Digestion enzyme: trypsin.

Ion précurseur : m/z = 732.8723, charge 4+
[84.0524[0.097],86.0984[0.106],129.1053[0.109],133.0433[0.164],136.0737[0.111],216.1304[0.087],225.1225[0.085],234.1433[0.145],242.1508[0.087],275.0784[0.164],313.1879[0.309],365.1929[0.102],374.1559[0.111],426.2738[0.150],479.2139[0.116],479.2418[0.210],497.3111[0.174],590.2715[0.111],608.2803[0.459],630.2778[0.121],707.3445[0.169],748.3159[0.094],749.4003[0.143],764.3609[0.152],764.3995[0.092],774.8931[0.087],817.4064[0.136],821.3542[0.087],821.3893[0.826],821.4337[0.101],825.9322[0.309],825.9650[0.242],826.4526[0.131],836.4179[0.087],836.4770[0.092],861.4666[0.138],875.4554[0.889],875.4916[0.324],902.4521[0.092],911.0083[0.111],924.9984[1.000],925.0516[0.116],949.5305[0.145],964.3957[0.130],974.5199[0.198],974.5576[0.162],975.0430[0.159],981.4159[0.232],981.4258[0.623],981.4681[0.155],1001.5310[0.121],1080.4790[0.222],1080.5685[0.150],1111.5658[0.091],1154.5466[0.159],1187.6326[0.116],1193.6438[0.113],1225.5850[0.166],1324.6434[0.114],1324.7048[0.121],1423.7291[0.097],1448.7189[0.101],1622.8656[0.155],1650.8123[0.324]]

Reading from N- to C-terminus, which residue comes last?
K (lysine).

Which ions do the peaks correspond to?
  234.1433 y2
  365.1929 y3
  608.2803 y5
  707.3445 y6
  764.3609 y7
  821.3893 y8
  981.4159 y9
  1080.4790 y10
  590.2715 y11 2+
  313.1879 b3
  426.2738 b4
  497.3111 b5
  749.4003 b7
  836.4179 b8
  949.5305 b9
  1080.5685 b10
  1193.6438 b11
  1650.8123 b15
  825.9322 b15 2+
  875.4554 b16 2+
  924.9984 b17 2+
  974.5199 b18 2+
  1111.5658 b21 2+
  817.4064 b23 3+
  216.1304 y2-H2O
  964.3957 y9-NH3
  981.4681 y18-H2O 2+
  242.1508 int. IQ
  86.0984 imm L/I
  133.0433 imm C(cam)

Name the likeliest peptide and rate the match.
AIQLAHDSIMLGRDEVVVC(cam)GGVENMSK (secure, 98%)

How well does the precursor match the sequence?
Taking 732.8649 as the calculated m/z, the error equals +10.2 ppm.

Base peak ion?
m/z: 924.9984 | Ion: b17 2+ | Description: the first 17 residues (AIQLAHDSIMLGRDEVV), charge 2+

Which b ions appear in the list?
b3, b4, b5, b7, b8, b9, b10, b11, b15, b16, b17, b18, b21 and b23.

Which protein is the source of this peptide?
Acetyl-CoA acetyltransferase (thlA, A0AAD1DAX2, Helicobacter pylori), residues 94 to 120 (other genes whose proteins hold it: 1).